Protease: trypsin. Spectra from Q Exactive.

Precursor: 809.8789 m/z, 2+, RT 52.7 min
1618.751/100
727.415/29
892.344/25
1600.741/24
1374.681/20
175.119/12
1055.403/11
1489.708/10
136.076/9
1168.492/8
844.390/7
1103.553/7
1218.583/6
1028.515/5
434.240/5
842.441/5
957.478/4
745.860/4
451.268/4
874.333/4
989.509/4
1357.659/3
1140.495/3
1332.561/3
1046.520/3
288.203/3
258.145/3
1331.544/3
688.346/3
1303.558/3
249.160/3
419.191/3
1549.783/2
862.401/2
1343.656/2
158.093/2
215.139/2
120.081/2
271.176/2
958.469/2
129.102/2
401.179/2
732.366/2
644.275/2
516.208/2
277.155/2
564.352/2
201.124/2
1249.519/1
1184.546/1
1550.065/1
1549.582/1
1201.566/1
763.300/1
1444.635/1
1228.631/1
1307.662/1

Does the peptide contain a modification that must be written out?
No.

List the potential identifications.
1) EDRDNFDYIYLR	0.99

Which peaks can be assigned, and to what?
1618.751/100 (precursor)
727.415/29 (y5)
892.344/25 (b7)
1600.741/24 (?)
1374.681/20 (y10)
175.119/12 (y1)
1055.403/11 (b8)
1489.708/10 (y11)
136.076/9 (imm(Y))
1168.492/8 (b9)
844.390/7 (?)
1103.553/7 (y8)
1218.583/6 (y9)
1028.515/5 (?)
434.240/5 (y3-NH3)
842.441/5 (y6)
957.478/4 (?)
745.860/4 (?)
451.268/4 (y3)
874.333/4 (b7-H2O)
989.509/4 (y7)
1357.659/3 (y10-NH3)
1140.495/3 (a9)
1332.561/3 (?)
1046.520/3 (?)
288.203/3 (y2)
258.145/3 (?)
1331.544/3 (b10)
688.346/3 (?)
1303.558/3 (a10)
249.160/3 (internal YI-CO)
419.191/3 (?)
1549.783/2 (?)
862.401/2 (?)
1343.656/2 (?)
158.093/2 (y1-NH3)
215.139/2 (?)
120.081/2 (imm(F))
271.176/2 (y2-NH3)
958.469/2 (?)
129.102/2 (?)
401.179/2 (b3)
732.366/2 (?)
644.275/2 (?)
516.208/2 (b4)
277.155/2 (internal YI)
564.352/2 (y4)
201.124/2 (?)
1249.519/1 (?)
1184.546/1 (?)
1550.065/1 (?)
1549.582/1 (?)
1201.566/1 (?)
763.300/1 (?)
1444.635/1 (b11)
1228.631/1 (?)
1307.662/1 (?)

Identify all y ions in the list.
y1, y2, y3, y4, y5, y6, y7, y8, y9, y10 and y11.

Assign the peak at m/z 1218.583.
m/z 1218.583 is y9: the last 9 residues (DNFDYIYLR), charge 1+.

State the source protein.
DUF2156 domain-containing protein (FUT82_09750, A0A0B7GVK1, Treponema phagedenis), residues 116 to 127 (not unique: other genes encoding it, 1).

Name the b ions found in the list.
b3, b4, b7, b8, b9, b10 and b11.